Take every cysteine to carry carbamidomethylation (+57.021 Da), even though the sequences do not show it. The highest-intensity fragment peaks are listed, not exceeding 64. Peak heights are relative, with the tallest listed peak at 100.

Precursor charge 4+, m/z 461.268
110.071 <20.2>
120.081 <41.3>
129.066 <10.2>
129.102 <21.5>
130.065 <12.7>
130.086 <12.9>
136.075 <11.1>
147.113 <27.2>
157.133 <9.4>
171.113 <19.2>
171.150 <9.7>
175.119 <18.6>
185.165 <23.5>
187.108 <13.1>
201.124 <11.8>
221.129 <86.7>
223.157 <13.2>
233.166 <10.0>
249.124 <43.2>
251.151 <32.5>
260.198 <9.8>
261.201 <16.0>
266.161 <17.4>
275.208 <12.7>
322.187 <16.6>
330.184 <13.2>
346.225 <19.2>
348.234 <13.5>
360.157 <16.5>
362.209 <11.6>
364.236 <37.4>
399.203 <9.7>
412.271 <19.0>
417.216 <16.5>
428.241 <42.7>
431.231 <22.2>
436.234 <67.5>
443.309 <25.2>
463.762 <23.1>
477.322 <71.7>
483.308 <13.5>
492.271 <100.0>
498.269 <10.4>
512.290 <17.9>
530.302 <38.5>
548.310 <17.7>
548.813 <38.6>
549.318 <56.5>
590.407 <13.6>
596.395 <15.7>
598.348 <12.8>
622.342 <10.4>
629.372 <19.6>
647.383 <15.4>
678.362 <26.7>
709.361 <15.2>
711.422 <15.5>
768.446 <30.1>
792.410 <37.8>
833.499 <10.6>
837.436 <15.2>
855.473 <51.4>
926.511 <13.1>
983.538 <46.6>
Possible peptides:
1) TFLSVVVLGASGDLAHKK	99%
Formula: C84H140N22O24
Theoretical neutral mass: 1841.0411 Da
Bond coverage: 15 of 17
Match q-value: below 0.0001
Peaks accounted for:
- 110.071: immonium H
- 120.081: immonium F
- 129.066: int(GA)
- 129.102: y1-H2O+
- 130.086: y1-NH3+
- 147.113: y1+
- 171.113: int(LG)
- 187.108: int(SV)
- 201.124: int(LS)
- 221.129: a2+
- 249.124: b2+
- 266.161: int(HK)
- 275.208: y2+
- 362.209: b3+
- 412.271: y3+
- 428.241: y8++
- 431.231: b4-H2O+
- 463.762: y9++
- 483.308: y4+
- 492.271: y10++
- 530.302: b5-H2O+
- 548.310: b5+
- 548.813: y11++
- 596.395: y5+
- 598.348: y12++
- 629.372: b6-H2O+
- 647.383: b6+
- 711.422: y6+
- 768.446: y7+
- 855.473: y8+
- 926.511: y9+
- 983.538: y10+
Further peaks fit a co-eluting peptide: HLLIINEINFR (3+, m/z 461.27): y1+ 175.119, b2+ 251.151, y2+ 322.187, b3+ 364.236, y3+ 436.234, b4+ 477.322, y4+ 549.318, b5+ 590.407, y5+ 678.362, y6+ 792.410, b7+ 833.499

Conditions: Organism: Toxoplasma gondii ME49. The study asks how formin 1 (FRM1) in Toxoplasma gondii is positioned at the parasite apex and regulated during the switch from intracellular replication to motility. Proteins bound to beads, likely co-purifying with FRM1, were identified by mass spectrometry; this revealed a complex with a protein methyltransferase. Sample details: strain: ME49; extract: in-gel tryptic digest. The peptides result from digestion with trypsin. Recorded on Orbitrap Eclipse.